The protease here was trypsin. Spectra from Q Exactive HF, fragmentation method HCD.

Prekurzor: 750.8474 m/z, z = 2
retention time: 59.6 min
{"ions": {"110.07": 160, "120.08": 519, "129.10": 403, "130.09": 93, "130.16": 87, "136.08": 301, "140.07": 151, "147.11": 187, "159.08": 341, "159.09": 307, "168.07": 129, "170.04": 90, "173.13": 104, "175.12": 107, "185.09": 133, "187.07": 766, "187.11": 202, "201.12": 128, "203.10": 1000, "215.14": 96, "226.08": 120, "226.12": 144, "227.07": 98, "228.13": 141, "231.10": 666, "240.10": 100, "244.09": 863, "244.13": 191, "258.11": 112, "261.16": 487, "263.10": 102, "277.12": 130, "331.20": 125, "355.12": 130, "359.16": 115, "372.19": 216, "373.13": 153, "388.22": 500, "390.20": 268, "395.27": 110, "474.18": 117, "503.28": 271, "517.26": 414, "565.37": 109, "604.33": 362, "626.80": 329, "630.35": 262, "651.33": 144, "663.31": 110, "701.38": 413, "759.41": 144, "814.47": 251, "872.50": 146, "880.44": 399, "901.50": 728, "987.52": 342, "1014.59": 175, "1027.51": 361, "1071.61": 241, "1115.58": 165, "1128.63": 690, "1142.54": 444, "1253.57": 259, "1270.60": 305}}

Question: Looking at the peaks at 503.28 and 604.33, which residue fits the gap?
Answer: The observed gap, 101.05, agrees with the residue mass of threonine (T), 101.05.

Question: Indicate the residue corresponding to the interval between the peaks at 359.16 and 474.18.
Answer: Gap 115.02: aspartate (D), residue mass 115.03.

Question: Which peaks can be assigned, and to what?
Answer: 120.08 [imm(F)], 129.10 [y1-H2O], 130.09 [y1-NH3], 147.11 [y1], 203.10 [a2], 231.10 [b2], 244.13 [y2-NH3], 261.16 [y2], 355.12 [internal EQD-H2O], 359.16 [b3], 372.19 [y3-H2O], 373.13 [internal EQD], 390.20 [y3], 474.18 [b4], 503.28 [y4], 604.33 [y5], 626.80 [y10-H2O++], 880.44 [y7], 1027.51 [y8], 1142.54 [y9], 1253.57 [y10-NH3], 1270.60 [y10]

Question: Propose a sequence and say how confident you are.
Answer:
1. TEQDFEFTLENK (near certain)

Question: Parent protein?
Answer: Vitellogenin-3 (vit-3, Q9N4J2), residues 1003 to 1014 (shared; other genes: 1).

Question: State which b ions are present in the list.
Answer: b2, b3 and b4.

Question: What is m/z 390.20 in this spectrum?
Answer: m/z 390.20 is identified as y3, representing the last 3 residues (ENK), charge 1+.

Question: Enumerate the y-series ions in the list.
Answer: y1, y2, y3, y4, y5, y7, y8, y9 and y10.